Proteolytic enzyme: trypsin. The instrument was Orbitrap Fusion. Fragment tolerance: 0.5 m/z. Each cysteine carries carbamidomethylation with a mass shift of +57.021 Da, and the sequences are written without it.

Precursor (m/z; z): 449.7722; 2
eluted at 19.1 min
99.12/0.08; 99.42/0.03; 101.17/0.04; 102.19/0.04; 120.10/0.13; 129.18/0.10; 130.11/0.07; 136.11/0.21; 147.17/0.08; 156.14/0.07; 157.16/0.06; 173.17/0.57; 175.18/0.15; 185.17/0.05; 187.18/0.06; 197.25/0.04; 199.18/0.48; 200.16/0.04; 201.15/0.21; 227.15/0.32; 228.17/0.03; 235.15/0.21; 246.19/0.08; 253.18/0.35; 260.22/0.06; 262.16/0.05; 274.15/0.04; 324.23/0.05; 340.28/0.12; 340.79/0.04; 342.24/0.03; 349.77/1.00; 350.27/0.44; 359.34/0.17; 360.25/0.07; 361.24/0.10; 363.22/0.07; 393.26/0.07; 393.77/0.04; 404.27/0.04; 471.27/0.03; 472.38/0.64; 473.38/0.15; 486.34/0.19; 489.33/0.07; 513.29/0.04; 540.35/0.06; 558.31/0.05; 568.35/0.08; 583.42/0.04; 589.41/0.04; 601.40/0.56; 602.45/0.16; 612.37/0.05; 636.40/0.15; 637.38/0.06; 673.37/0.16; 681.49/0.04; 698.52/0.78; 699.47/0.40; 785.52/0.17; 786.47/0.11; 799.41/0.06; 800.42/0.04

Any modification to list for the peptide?
No, there is none to report.

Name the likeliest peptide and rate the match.
ISPELLAR (prob. 99%)

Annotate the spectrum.
173.17 (a2+) | 175.18 (y1+) | 201.15 (b2+) | 246.19 (y2+) | 342.24 (y3-NH3+) | 349.77 (y6++) | 359.34 (y3+) | 393.26 (y7++) | 472.38 (y4+) | 473.38 (y4+ isotope) | 540.35 (b5+) | 583.42 (y5-H2O+) | 601.40 (y5+) | 602.45 (y5+ isotope) | 681.49 (y6-NH3+) | 698.52 (y6+) | 699.47 (y6+ isotope) | 785.52 (y7+)

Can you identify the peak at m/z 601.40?
What appears at m/z 601.40 is y5+, namely the last 5 residues (ELLAR), charge 1+.

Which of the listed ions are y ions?
y1, y2, y3, y4, y5, y6 and y7.

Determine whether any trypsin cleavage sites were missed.
Count: 0.

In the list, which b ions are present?
b2 and b5.